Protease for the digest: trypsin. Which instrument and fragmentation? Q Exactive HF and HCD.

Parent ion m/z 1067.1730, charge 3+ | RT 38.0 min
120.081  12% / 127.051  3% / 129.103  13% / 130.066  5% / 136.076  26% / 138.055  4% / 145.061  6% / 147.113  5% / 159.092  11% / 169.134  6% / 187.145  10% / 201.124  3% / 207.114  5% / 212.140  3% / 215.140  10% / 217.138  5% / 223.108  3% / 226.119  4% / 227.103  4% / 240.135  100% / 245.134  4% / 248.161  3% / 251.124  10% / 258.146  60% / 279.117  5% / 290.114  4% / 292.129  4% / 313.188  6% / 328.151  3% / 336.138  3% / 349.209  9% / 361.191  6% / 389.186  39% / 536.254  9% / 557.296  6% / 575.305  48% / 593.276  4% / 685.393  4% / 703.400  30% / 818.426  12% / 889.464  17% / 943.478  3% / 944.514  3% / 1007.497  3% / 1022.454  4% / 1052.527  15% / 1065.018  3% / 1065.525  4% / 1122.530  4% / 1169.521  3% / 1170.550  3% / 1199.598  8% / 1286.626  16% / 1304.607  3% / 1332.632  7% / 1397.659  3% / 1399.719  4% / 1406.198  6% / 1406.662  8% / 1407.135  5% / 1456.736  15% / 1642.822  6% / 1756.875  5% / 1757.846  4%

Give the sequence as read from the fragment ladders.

The precursor ion at m/z 1067.1730 carries charge 3+, so its neutral mass is 3198.497 Da.

Starting from water plus a proton (19.018), the y series reads from the C-terminus:
y1 147.113: +128.095 = K
y2 248.161: +101.048 = T
y3 349.209: +101.048 = T
y5 575.305: +226.096 = a gap (could be E + P, in either order)
y6 703.400: +128.095 = K
y7 818.426: +115.026 = D
y8 889.464: +71.038 = A
y9 1052.527: +163.063 = Y
y10 1199.598: +147.071 = F
y11 1286.626: +87.028 = S
y12 1399.719: +113.093 = L/I
y13 1456.736: +57.017 = G
y14 1642.822: +186.086 = W
End of the y ladder to MH+: 1556.68 = a gap, left open

Stepping through the b ions from the N-terminus, beginning from a proton (1.007):
b? 145.061: +144.054 = a gap (could be G + S, in either order)
b? 258.146: +113.085 = L/I
b? 389.186: +131.040 = M
b? 536.254: +147.068 = F
b? 593.276: +57.022 = G

Given the precursor mass, the b ion at 593.276 and the y ion at 1642.822 break bonds that are 964.41 apart: a gap, left open

From these steps alone: [gap 144.054]LMFG[gap 964.41]WGLSFYADK[gap 226.096]TTK. I and L are not distinguished.

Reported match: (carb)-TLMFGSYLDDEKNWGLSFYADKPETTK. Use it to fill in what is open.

144.054 = (carb)-T (calculated 144.053)
964.41 = SYLDDEKN (calculated 964.414)
226.096 = PE (calculated 226.095)
Whole peptide: calculated 3198.486 Da, measured 3198.497.

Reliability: probable, 90%
Peaks accounted for: 120.081 is Imm-F, 129.103 is y1-H2O+, 136.076 is Imm-Y, 145.061 is b1+, 147.113 is y1+, 159.092 is Imm-W, 201.124 is internal-LS, 217.138 is internal-LM-CO, 227.103 is internal-PE, 240.135 is b2-H2O+, 245.134 is internal-LM, 248.161 is y2+, 251.124 is internal-MF-CO, 258.146 is b2+, 279.117 is internal-MF, 292.129 is internal-FGS, 328.151 is internal-PET, 336.138 is internal-MFG, 349.209 is y3+, 361.191 is a3+, 389.186 is b3+, 536.254 is b4+, 557.296 is y5-H2O+, 575.305 is y5+, 593.276 is b5+, 685.393 is y6-H2O+, 703.400 is y6+, 818.426 is y7+, 889.464 is y8+, 1007.497 is y17++, 1052.527 is y9+, 1065.018 is y18++, 1065.525 is y18++ M+1, 1122.530 is y19++, 1170.550 is y20-NH3++, 1199.598 is y10+, 1286.626 is y11+, 1332.632 is y23++, 1397.659 is y24-NH3++, 1399.719 is y12+, 1456.736 is y13+, 1642.822 is y14+